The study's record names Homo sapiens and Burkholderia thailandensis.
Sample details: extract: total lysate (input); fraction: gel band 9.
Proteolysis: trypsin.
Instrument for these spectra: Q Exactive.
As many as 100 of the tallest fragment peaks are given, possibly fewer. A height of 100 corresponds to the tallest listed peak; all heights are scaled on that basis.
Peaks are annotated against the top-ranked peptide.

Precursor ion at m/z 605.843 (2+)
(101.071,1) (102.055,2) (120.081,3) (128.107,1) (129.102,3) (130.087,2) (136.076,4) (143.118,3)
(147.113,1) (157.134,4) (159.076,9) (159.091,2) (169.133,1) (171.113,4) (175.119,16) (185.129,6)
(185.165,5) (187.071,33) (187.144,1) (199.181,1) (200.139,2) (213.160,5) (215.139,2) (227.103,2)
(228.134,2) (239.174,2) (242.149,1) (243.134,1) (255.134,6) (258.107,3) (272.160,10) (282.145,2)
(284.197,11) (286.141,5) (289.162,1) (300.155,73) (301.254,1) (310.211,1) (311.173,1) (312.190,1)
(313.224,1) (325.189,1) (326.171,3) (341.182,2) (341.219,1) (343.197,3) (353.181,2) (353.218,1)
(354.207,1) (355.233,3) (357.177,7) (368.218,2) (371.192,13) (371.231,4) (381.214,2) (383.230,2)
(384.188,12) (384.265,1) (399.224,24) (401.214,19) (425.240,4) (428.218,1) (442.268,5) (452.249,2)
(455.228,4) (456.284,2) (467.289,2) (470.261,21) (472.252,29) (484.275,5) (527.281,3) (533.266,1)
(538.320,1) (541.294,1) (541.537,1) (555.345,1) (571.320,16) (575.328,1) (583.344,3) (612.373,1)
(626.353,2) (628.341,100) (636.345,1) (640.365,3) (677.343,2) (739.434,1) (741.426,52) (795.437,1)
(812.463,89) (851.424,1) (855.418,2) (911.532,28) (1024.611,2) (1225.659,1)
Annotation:
m/z 102.055: imm(E)
m/z 143.118: VA-CO internal
m/z 157.134: AL-CO internal
m/z 159.076: a2
m/z 171.113: VA internal
m/z 175.119: y1
m/z 185.129: AL internal
m/z 185.165: LV-CO internal
m/z 187.071: b2
m/z 213.160: LV internal
m/z 227.103: PE internal
m/z 228.134: GVA internal
m/z 242.149: ALG internal
m/z 272.160: a3
m/z 282.145: b3-H2O
m/z 284.197: ALV internal
m/z 300.155: b3
m/z 325.189: GVAP internal
m/z 341.219: VALG internal
m/z 355.233: ALVA internal
m/z 371.231: a4
m/z 381.214: b4-H2O
m/z 384.188: y3-NH3
m/z 399.224: b4
m/z 401.214: y3
m/z 442.268: a5
m/z 452.249: b5-H2O
m/z 455.228: y4-NH3
m/z 470.261: b5
m/z 472.252: y4
m/z 571.320: y5
m/z 583.344: b6
m/z 612.373: a7
m/z 628.341: y6
m/z 640.365: b7
m/z 739.434: b8
m/z 741.426: y7
m/z 795.437: y8-NH3
m/z 812.463: y8
m/z 911.532: y9
m/z 1024.611: y10
Matches:
1. DALVALGVAPER (confidence 99%)
Modifications: none | Formula: C53H91N15O17 | Bond coverage: 9 of 11 | From protein: Flavohemoprotein (hmp, A0AAW9CWL4) | Location: 371-382 | Residues whose order the peaks leave open: D1-A2, P10-E11